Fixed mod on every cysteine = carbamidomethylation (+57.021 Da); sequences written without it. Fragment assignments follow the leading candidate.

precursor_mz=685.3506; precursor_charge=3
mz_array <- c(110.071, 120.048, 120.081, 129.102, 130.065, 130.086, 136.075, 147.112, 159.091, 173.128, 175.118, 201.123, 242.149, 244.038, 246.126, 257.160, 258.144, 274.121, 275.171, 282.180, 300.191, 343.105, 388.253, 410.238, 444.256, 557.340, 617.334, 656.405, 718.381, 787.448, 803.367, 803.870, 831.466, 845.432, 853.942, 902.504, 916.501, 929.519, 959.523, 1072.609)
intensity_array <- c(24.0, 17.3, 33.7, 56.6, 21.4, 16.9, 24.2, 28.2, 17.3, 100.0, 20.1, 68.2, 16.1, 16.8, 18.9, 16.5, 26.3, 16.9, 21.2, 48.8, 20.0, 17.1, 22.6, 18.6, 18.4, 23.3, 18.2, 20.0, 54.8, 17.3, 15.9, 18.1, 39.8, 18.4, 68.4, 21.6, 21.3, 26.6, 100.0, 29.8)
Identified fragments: 147.112 (y1) | 275.171 (y2) | 388.253 (y3) | 787.448 (y6) | 853.942 (y14^2+) | 201.123 (b2) | 129.102 (y1-H2O) | 130.086 (y1-NH3) | 257.160 (y2-H2O) | 258.144 (y2-NH3) | 845.432 (y14-NH3^2+) | 173.128 (a2) | 110.071 (H immonium) | 159.091 (W immonium)
Possible sequences:
1. SLM[Oxidation]PSEINHLEWNVLQK - 90%
Calculated monoisotopic mass: 2053.0303 Da | Cleavages seen: 6 of 16 | Order taken from the database: S1-L2, P4-E11, W12-V14

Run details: Origin (species): Homo sapiens. Sample conditions: material: ejaculated spermatozoa. enzyme=trypsin. The experiment used HCD for fragmentation.